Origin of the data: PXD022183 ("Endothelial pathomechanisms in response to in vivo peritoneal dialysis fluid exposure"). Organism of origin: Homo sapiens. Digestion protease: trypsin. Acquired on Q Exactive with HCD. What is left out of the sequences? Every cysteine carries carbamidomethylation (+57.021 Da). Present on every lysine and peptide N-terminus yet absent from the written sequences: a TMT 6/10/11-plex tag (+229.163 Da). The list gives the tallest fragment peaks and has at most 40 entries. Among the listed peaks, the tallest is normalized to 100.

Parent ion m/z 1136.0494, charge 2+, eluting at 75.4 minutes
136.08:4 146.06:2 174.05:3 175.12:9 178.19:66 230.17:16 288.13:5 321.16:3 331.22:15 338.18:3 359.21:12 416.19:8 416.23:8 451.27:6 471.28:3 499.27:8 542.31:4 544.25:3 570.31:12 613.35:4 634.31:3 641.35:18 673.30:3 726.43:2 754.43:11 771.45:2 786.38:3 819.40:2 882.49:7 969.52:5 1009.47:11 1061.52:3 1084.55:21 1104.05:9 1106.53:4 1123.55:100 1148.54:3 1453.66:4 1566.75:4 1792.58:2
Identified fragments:
- imm Y, 136.08
- y1, 175.12
- tag ion, 230.17
- internal-PW[Trp->Kynurenin], 288.13
- y2-NH3, 321.16
- a1, 331.22
- y2, 338.18
- b1, 359.21
- internal-PW[Trp->Kynurenin]Q, 416.19
- b2, 416.23
- y3, 451.27
- b3-CH4SO, 499.27
- internal-PW[Trp->Kynurenin]QQ, 544.25
- b4-CH4SO, 570.31
- b4, 634.31
- b5-CH4SO, 641.35
- internal-PW[Trp->Kynurenin]QQE, 673.30
- b6-CH4SO, 754.43
- internal-PW[Trp->Kynurenin]QQEL, 786.38
- y13^2, 819.40
- b7-CH4SO, 882.49
- b8-CH4SO, 969.52
- y7-NH3, 1009.47
- b9-CH4SO, 1084.55
- prec-CH4SO^2, 1104.05
- y8-NH3, 1106.53
- y8, 1123.55
- b9, 1148.54
- y11, 1453.66
- y12, 1566.75
Candidate sequences: {"EGM[Oxidation]AALQSDPW[Trp->Kynurenin]QQELYR": "85%"}
Chemical formula: C95[13C]4H152N25[15N]O33S
Mass error: +0.1 ppm
Share of listed intensity explained: 78%
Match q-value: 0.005
Protein's organism: Homo sapiens
Neutral mass: 2270.084 Da